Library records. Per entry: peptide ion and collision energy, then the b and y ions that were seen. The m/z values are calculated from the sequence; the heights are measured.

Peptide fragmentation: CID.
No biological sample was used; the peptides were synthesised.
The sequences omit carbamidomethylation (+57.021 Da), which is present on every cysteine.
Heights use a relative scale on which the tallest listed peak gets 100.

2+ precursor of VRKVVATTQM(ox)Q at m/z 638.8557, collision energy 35
256.18 -- 10 (b2)
294.11 -- 43 (y2)
384.27 -- 10 (b3)
422.17 -- 14 (y3)
483.34 -- 43 (b4)
492.30 -- 14 (b9++)
523.22 -- 29 (y4)
565.82 -- 81 (b10++)
582.41 -- 100 (b5)
589.32 -- 14 (y10++)
624.27 -- 29 (y5)
653.45 -- 67 (b6)
695.30 -- 38 (y6)
754.49 -- 43 (b7)
794.37 -- 29 (y7)
855.54 -- 19 (b8)
893.44 -- 5 (y8)
983.60 -- 67 (b9)
1021.53 -- 10 (y9)
1130.64 -- 19 (b10)

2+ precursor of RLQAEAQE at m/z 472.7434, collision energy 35
148.06 -- 24 (y1)
270.19 -- 4 (b2)
276.12 -- 16 (y2)
299.67 -- 2 (b5++)
335.19 -- 23 (b6++)
347.16 -- 27 (y3)
398.25 -- 19 (b3)
399.22 -- 45 (b7++)
547.24 -- 11 (y5)
598.33 -- 68 (b5)
669.37 -- 45 (b6)
675.29 -- 3 (y6)
797.43 -- 100 (b7)

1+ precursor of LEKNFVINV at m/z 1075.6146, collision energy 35
345.21 -- 1 (y3)
371.23 -- 2 (b3)
444.28 -- 4 (y4)
485.27 -- 8 (b4)
591.35 -- 2 (y5)
632.34 -- 17 (b5)
705.39 -- 3 (y6)
731.41 -- 70 (b6)
833.49 -- 22 (y7)
844.49 -- 100 (b7)
958.54 -- 37 (b8)
962.53 -- 3 (y8)

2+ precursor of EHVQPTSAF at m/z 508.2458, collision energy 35
166.09 -- 42 (y1)
237.12 -- 15 (y2)
267.11 -- 3 (b2)
324.16 -- 10 (y3)
346.67 -- 1 (b6++)
366.18 -- 8 (b3)
390.19 -- 3 (b7++)
425.71 -- 74 (b8++)
443.72 -- 4 (y8++)
494.24 -- 97 (b4)
522.26 -- 99 (y5)
591.29 -- 2 (b5)
650.31 -- 6 (y6)
692.34 -- 17 (b6)
749.38 -- 2 (y7)
779.37 -- 22 (b7)
850.41 -- 100 (b8)

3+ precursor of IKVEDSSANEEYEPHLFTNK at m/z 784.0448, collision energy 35
242.19 -- 5 (b2)
261.16 -- 1 (y2)
341.25 -- 4 (b3)
362.20 -- 5 (y3)
380.21 -- 2 (y6++)
428.74 -- 16 (y7++)
470.30 -- 2 (b4)
472.74 -- 8 (b9++)
493.26 -- 1 (y8++)
509.27 -- 13 (y4)
537.26 -- 1 (b10++)
574.79 -- 5 (y9++)
585.32 -- 14 (b5)
601.78 -- 3 (b11++)
622.36 -- 10 (y5)
639.31 -- 6 (y10++)
672.36 -- 4 (b6)
683.31 -- 4 (b12++)
703.83 -- 3 (y11++)
747.83 -- 7 (b13++)
759.41 -- 6 (y6)
760.85 -- 8 (y12++)
796.37 -- 3 (y13++)
830.43 -- 4 (b8)
839.89 -- 6 (y14++)
856.47 -- 50 (y7)
864.89 -- 9 (b15++)
883.41 -- 32 (y15++)
921.43 -- 12 (b16++)
940.92 -- 18 (y16++)
944.47 -- 4 (b9)
985.51 -- 11 (y8)
994.97 -- 11 (b17++)
1005.44 -- 29 (y17++)
1045.49 -- 6 (b18++)
1054.97 -- 100 (y18++)
1073.51 -- 6 (b10)
1102.51 -- 8 (b19++)
1148.57 -- 10 (y9)
1202.55 -- 9 (b11)
1277.62 -- 4 (y10)
1365.62 -- 2 (b12)
1494.66 -- 8 (b13)
1520.70 -- 1 (y12)

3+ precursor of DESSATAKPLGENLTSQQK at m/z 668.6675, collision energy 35
245.08 -- 16 (b2)
275.17 -- 1 (y2)
332.11 -- 7 (b3)
403.23 -- 3 (y3)
409.72 -- 4 (y7++)
419.14 -- 3 (b4)
444.21 -- 2 (b9++)
474.24 -- 1 (y8++)
490.26 -- 29 (y4)
500.75 -- 2 (b10++)
502.75 -- 4 (y9++)
591.31 -- 59 (y5)
593.78 -- 4 (b12++)
607.82 -- 23 (y11++)
650.80 -- 28 (b13++)
662.26 -- 5 (b7)
704.39 -- 9 (y6)
707.39 -- 72 (y13++)
757.91 -- 91 (y14++)
790.36 -- 5 (b8)
793.43 -- 42 (y15++)
801.39 -- 3 (b16++)
818.44 -- 8 (y7)
836.95 -- 44 (y16++)
865.42 -- 5 (b17++)
880.46 -- 100 (y17++)
929.44 -- 13 (b18++)
947.48 -- 1 (y8)
1000.49 -- 4 (b10)
1004.50 -- 3 (y9)
1057.52 -- 2 (b11)
1186.56 -- 2 (b12)
1214.64 -- 1 (y11)
1300.60 -- 1 (b13)

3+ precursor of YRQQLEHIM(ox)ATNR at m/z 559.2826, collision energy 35
175.12 -- 2 (y1)
320.17 -- 2 (b2)
361.19 -- 9 (y6++)
390.21 -- 7 (y3)
429.72 -- 17 (y7++)
448.23 -- 2 (b3)
461.25 -- 22 (y4)
478.24 -- 100 (b7++)
534.78 -- 26 (b8++)
550.78 -- 22 (y9++)
576.29 -- 11 (b4)
608.28 -- 48 (y5)
643.82 -- 4 (b10++)
678.84 -- 4 (y11++)
689.37 -- 9 (b5)
721.37 -- 20 (y6)
751.36 -- 7 (b12++)
818.42 -- 33 (b6)
858.43 -- 4 (y7)
955.47 -- 15 (b7)

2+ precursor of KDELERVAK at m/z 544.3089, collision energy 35
218.15 -- 3 (y2)
243.63 -- 3 (b4++)
244.13 -- 9 (b2)
317.22 -- 4 (y3)
358.23 -- 4 (y6++)
373.17 -- 4 (b3)
386.20 -- 4 (b6++)
422.75 -- 9 (y7++)
435.74 -- 5 (b7++)
471.26 -- 22 (b8++)
473.32 -- 15 (y4)
480.26 -- 100 (y8++)
486.26 -- 10 (b4)
602.36 -- 10 (y5)
615.30 -- 10 (b5)
715.45 -- 14 (y6)
771.40 -- 4 (b6)
844.49 -- 28 (y7)
870.47 -- 7 (b7)
941.51 -- 26 (b8)
959.52 -- 37 (y8)